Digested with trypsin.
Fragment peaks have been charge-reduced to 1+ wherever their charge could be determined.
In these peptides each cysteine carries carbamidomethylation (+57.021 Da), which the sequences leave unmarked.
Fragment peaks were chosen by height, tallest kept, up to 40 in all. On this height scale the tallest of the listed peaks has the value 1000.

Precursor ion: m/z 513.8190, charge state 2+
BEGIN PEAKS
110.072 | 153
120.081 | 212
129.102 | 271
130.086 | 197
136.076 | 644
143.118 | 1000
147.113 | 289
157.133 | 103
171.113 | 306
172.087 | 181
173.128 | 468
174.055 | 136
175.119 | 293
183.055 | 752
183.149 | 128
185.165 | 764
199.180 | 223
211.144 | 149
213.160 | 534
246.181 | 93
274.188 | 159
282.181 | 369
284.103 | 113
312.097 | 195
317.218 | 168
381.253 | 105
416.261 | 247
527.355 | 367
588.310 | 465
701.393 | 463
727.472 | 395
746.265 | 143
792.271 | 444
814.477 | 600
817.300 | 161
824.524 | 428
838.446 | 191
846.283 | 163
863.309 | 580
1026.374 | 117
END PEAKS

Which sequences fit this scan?
VIIIGDQLR (99%)

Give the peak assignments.
a2 (185.165) | y7 (814.477) | b2 (213.160) | y5 (588.310) | y6 (701.393) | y1 (175.119) | y3 (416.261)

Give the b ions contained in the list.
b2.

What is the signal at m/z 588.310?
The ion observed at m/z 588.310 is y5. It represents the last 5 residues (GDQLR), charge 1+.